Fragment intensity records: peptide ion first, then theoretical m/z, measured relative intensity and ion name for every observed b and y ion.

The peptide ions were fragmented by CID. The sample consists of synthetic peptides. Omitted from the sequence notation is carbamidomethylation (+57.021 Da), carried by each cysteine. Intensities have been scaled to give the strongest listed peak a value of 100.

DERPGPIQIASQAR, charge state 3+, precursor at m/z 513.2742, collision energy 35
175.119 (3) = y1
201.093 (1) = b3^2
231.127 (1) = y4^2
245.077 (3) = b2
246.156 (10) = y2
266.646 (2) = y5^2
278.130 (1) = b5^2
323.188 (13) = y6^2
326.656 (4) = b6^2
374.215 (12) = y3
383.198 (27) = b7^2
387.217 (15) = y7^2
401.178 (12) = b3
447.227 (85) = b8^2
461.247 (63) = y4
492.285 (3) = y9^2
498.231 (3) = b4
503.769 (100) = b9^2
532.284 (68) = y5
539.288 (66) = b10^2
555.252 (3) = b5
569.322 (21) = y11^2
582.804 (10) = b11^2
645.368 (60) = y6
646.833 (30) = b12^2
647.373 (23) = y12^2
652.305 (1) = b6
682.352 (8) = b13^2
765.389 (17) = b7
773.426 (10) = y7
886.510 (1) = y8
893.448 (17) = b8
1006.532 (1) = b9
1077.569 (1) = b10
1137.637 (1) = y11
1164.601 (1) = b11

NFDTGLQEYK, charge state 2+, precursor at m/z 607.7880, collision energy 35
262.119 (26) = b2
310.176 (7) = y2
369.195 (1) = y6^2
377.146 (7) = b3
419.719 (1) = y7^2
439.219 (9) = y3
477.232 (1) = y8^2
478.193 (12) = b4
535.215 (2) = b5
550.767 (8) = y9^2
567.277 (13) = y4
648.299 (6) = b6
680.361 (5) = y5
737.383 (24) = y6
776.357 (5) = b7
838.430 (28) = y7
905.400 (7) = b8
953.457 (100) = y8
1068.463 (7) = b9
1100.526 (1) = y9

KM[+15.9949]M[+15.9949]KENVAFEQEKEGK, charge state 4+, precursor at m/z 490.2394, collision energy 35
147.113 (2) = y1
167.092 (1) = y3^2
204.134 (38) = y2
212.090 (3) = b3^2
227.442 (1) = b5^3
231.140 (3) = y4^2
240.129 (4) = y6^3
265.456 (1) = b6^3
276.138 (4) = b2
283.143 (1) = y7^3
298.479 (1) = b7^3
322.158 (1) = b8^3
332.166 (2) = y8^3
333.177 (7) = y3
340.659 (7) = b5^2
355.845 (1) = y9^3
359.690 (15) = y6^2
371.181 (1) = b9^3
388.868 (7) = y10^3
397.680 (9) = b6^2
414.195 (3) = b10^3
423.173 (8) = b3
424.211 (12) = y7^2
447.215 (11) = b7^2
461.272 (23) = y4
482.733 (19) = b8^2
497.746 (21) = y8^2
499.895 (3) = b12^3
512.595 (5) = y13^3
533.264 (100) = y9^2
542.594 (10) = b13^3
551.268 (6) = b4
556.267 (30) = b9^2
561.607 (17) = y14^3
582.798 (31) = y10^2
585.608 (37) = b14^3
590.314 (31) = y5
610.618 (69) = y15^3
620.789 (28) = b10^2
639.820 (22) = y11^2
680.311 (3) = b5
684.818 (11) = b11^2
704.341 (6) = y12^2
718.373 (10) = y6
749.339 (22) = b12^2
768.389 (4) = y13^2
794.354 (3) = b6
813.387 (12) = b13^2
847.416 (5) = y7
893.422 (1) = b7
964.459 (1) = b8
994.484 (4) = y8
1065.521 (2) = y9
1111.527 (1) = b9
1240.570 (1) = b10

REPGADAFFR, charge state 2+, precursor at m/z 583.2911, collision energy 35
175.119 (4) = y1
256.135 (1) = b5^2
286.151 (13) = b2
313.648 (1) = b6^2
322.187 (2) = y2
328.164 (1) = y5^2
349.167 (1) = b7^2
363.682 (1) = y6^2
383.204 (1) = b3
392.193 (1) = y7^2
422.701 (1) = b8^2
440.719 (5) = y8^2
469.256 (2) = y3
496.235 (1) = b9^2
505.241 (1) = y9^2
511.262 (3) = b5
540.293 (100) = y4
626.289 (91) = b6
655.320 (3) = y5
697.326 (9) = b7
726.357 (1) = y6
783.378 (2) = y7
844.395 (17) = b8
880.431 (41) = y8
991.463 (16) = b9
1009.474 (11) = y9

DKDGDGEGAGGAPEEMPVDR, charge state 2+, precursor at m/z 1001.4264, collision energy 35
290.146 (1) = y2
359.156 (5) = b3
389.214 (1) = y3
416.178 (4) = b4
480.189 (1) = b11^2
486.267 (34) = y4
531.205 (22) = b5
550.756 (2) = y10^2
564.234 (3) = b13^2
579.266 (1) = y11^2
588.226 (2) = b6
617.308 (30) = y5
643.296 (1) = y13^2
693.276 (2) = b15^2
717.269 (12) = b7
736.328 (1) = y15^2
746.350 (17) = y6
774.290 (2) = b8
807.323 (3) = b17^2
822.352 (7) = y17^2
845.327 (13) = b9
875.393 (3) = y7
879.865 (3) = y18^2
902.349 (7) = b10
914.371 (2) = b19^2
943.913 (57) = y19^2
959.370 (9) = b11
972.445 (100) = y8
1030.407 (31) = b12
1043.483 (17) = y9
1100.504 (24) = y10
1127.460 (2) = b13
1157.526 (57) = y11
1228.563 (14) = y12
1256.503 (8) = b14
1285.584 (46) = y13
1385.545 (19) = b15
1414.627 (5) = y14
1471.648 (54) = y15
1516.586 (13) = b16
1586.675 (2) = y16
1613.638 (1) = b17
1643.697 (11) = y17
1712.707 (4) = b18
1758.724 (3) = y18
1827.734 (12) = b19

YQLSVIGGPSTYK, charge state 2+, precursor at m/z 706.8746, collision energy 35
292.129 (40) = b2
310.176 (6) = y2
355.179 (1) = y7^2
405.213 (18) = b3
411.224 (8) = y3
461.256 (2) = y9^2
492.245 (6) = b4
498.256 (1) = y4
561.314 (2) = y11^2
591.314 (21) = b5
595.309 (14) = y5
625.343 (3) = y12^2
652.330 (43) = y6
709.352 (1) = y7
761.419 (13) = b7
818.441 (4) = b8
822.436 (100) = y8
915.493 (1) = b9
921.504 (23) = y9
1002.525 (3) = b10
1008.536 (54) = y10
1103.573 (6) = b11
1121.620 (74) = y11
1249.679 (1) = y12
1266.636 (5) = b12

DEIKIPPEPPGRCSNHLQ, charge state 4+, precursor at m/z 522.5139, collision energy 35
147.076 (1) = y1
199.113 (2) = y3^2
245.077 (20) = b2
256.135 (1) = y4^2
260.160 (3) = y2
300.174 (1) = b5^2
324.487 (3) = y8^3
348.700 (5) = b6^2
358.161 (4) = b3
389.189 (50) = y10^3
397.219 (5) = y3
397.226 (5) = b7^2
432.203 (2) = y11^3
457.717 (4) = y7^2
461.748 (18) = b8^2
464.554 (3) = y12^3
486.227 (7) = y8^2
486.256 (7) = b4
496.905 (21) = y13^3
497.254 (21) = b13^3
510.274 (24) = b9^2
511.262 (22) = y4
534.754 (17) = y9^2
564.279 (1) = b15^3
577.298 (18) = y15^3
583.280 (100) = y10^2
587.311 (3) = b11^2
598.294 (7) = y5
599.340 (13) = b5
609.965 (7) = b16^3
647.660 (25) = b17^3
658.007 (8) = y17^3
665.362 (2) = b12^2
696.328 (19) = y12^2
696.393 (19) = b6
744.854 (10) = y13^2
745.377 (10) = b13^2
758.325 (1) = y6
788.893 (1) = b14^2
793.445 (1) = b7
801.396 (5) = y14^2
845.914 (1) = b15^2
865.444 (1) = y15^2
914.426 (1) = y7
914.444 (1) = b16^2
921.986 (1) = y16^2
922.488 (9) = b8
1116.594 (1) = b10

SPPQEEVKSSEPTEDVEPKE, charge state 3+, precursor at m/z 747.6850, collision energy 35
276.155 (1) = y2
282.145 (1) = b3
301.163 (1) = y5^2
373.208 (12) = y3
410.203 (1) = b4
423.198 (1) = y7^2
448.230 (1) = b8^2
473.722 (1) = y8^2
491.746 (1) = b9^2
502.251 (2) = y4
522.248 (13) = y9^2
535.262 (1) = b10^2
539.246 (2) = b5
586.770 (1) = y10^2
599.783 (4) = b11^2
601.319 (6) = y5
630.286 (1) = y11^2
648.309 (1) = b12^2
668.289 (2) = b6
673.802 (1) = y12^2
698.833 (1) = b13^2
716.346 (3) = y6
737.849 (1) = y13^2
763.354 (2) = b14^2
767.357 (8) = b7
787.383 (4) = y14^2
820.868 (7) = b15^2
845.389 (3) = y7
851.905 (4) = y15^2
870.402 (4) = b16^2
895.452 (2) = b8
916.426 (8) = y16^2
934.923 (18) = b17^2
946.436 (3) = y8
980.455 (6) = y17^2
982.484 (1) = b9
983.450 (1) = b18^2
1028.981 (100) = y18^2
1043.489 (21) = y9
1047.497 (2) = b19^2
1069.516 (1) = b10
1077.508 (1) = y19^2
1172.532 (1) = y10
1198.559 (10) = b11
1259.564 (1) = y11
1295.611 (1) = b12
1346.596 (2) = y12
1396.659 (1) = b13
1474.691 (1) = y13
1525.702 (1) = b14
1573.759 (1) = y14
1640.729 (1) = b15
1702.802 (1) = y15
1868.840 (1) = b17

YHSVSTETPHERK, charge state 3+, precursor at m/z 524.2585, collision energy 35
152.111 (1) = y2^2
244.119 (1) = b4^2
285.161 (6) = y4^2
287.635 (1) = b5^2
301.130 (31) = b2
303.214 (4) = y2
333.688 (4) = y5^2
338.158 (1) = b6^2
384.212 (10) = y6^2
388.162 (3) = b3
402.680 (1) = b7^2
432.257 (1) = y3
453.204 (1) = b8^2
487.230 (1) = b4
499.257 (2) = y8^2
542.773 (7) = y9^2
569.315 (2) = y4
570.259 (1) = b10^2
574.262 (1) = b5
592.307 (16) = y10^2
634.781 (3) = b11^2
635.823 (100) = y11^2
666.368 (6) = y5
675.310 (1) = b6
704.352 (4) = y12^2
712.831 (5) = b12^2
767.416 (1) = y6
804.352 (4) = b7
896.458 (1) = y7
905.400 (1) = b8
997.506 (1) = y8
1002.453 (1) = b9
1084.538 (1) = y9
1183.607 (1) = y10

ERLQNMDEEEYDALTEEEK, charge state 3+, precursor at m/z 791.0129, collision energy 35
264.150 (1) = b4^2
276.155 (7) = y2
286.151 (1) = b2
318.148 (1) = y5^2
321.172 (1) = b5^2
386.692 (1) = b6^2
399.235 (2) = b3
405.198 (15) = y3
410.208 (1) = y7^2
444.206 (2) = b7^2
467.722 (2) = y8^2
508.727 (3) = b8^2
527.294 (9) = b4
534.241 (49) = y4
549.253 (9) = y9^2
573.248 (11) = b9^2
635.288 (100) = y5
637.770 (58) = b10^2
641.337 (9) = b5
678.296 (7) = y11^2
719.301 (58) = b11^2
742.817 (5) = y12^2
748.372 (60) = y6
772.377 (9) = b6
776.815 (59) = b12^2
800.331 (1) = y13^2
812.333 (56) = b13^2
819.409 (42) = y7
865.851 (2) = y14^2
868.875 (94) = b14^2
887.404 (6) = b7
919.399 (54) = b15^2
934.436 (59) = y8
983.920 (33) = b16^2
1016.447 (10) = b8
1043.444 (2) = y17^2
1097.500 (40) = y9
1112.963 (34) = b18^2
1121.494 (1) = y18^2
1145.489 (8) = b9
1226.542 (10) = y10
1274.532 (12) = b10
1355.585 (4) = y11
1437.595 (1) = b11
1484.627 (1) = y12
1552.622 (1) = b12
1599.654 (1) = y13
1623.659 (1) = b13
1736.743 (1) = b14